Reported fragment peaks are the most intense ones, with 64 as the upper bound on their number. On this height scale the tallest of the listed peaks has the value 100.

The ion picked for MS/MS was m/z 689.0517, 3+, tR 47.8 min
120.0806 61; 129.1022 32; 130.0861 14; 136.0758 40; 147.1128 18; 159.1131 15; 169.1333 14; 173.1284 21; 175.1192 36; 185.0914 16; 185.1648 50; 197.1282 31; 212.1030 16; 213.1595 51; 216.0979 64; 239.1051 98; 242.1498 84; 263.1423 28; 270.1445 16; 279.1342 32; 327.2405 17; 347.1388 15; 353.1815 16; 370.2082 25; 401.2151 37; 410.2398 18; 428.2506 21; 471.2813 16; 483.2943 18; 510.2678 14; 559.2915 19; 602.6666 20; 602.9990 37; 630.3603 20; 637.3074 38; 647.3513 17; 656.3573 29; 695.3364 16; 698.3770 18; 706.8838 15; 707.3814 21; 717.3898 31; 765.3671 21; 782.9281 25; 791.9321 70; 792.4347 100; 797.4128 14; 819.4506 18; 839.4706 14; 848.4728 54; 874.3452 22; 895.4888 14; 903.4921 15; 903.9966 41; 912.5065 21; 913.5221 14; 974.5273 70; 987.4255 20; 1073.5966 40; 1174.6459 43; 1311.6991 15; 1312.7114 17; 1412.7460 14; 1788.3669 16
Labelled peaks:
y1+ 175.12
b3+ 242.15
b4-NH3+ 353.18
b4+ 370.21
y3+ 401.22
b5+ 483.29
y5+ 630.36
y12-H2O++ 647.35
y12++ 656.36
y13++ 706.88
y13++ isotope 707.38
y6+ 717.39
y15-H2O++ 782.93
y15++ 791.93
y15++ isotope 792.43
y16-H2O++ 839.47
y16++ 848.47
y17-H2O++ 903.49
y17-NH3++ 904.00
y17++ 912.51
y9+ 974.53
y10+ 1073.60
y11+ 1174.65
y12+ 1311.70
y12+ isotope 1312.71
y13+ 1412.75
Peptide: GAIQLGITHTVGSLSTKPER [confident, 99%]
PTMs: none
Formula: C89H153N27O29
Calculated mass: 2064.1328 Da
Precursor error: +0.3 ppm
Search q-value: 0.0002
From protein: Phosphatidylinositol 4-phosphate 5-kinase type-1 alpha (PIP5K1A, Q99755)
Residues: 87-106
Taxon: Homo sapiens
Observed mass: 2064.133 Da

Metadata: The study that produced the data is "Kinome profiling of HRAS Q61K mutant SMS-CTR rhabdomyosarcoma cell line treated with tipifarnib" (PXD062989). The specimen is from Homo sapiens. Experimental condition: strain: SMS-CTR; material: rhabdomyosarcoma cell line; genotype: HRAS Q61K mutant; extract: multiplexed kinase inhibitor bead enrichment. The peptides result from digestion with trypsin. The fragmentation method was HCD, and the measurements were made on Q Exactive HF.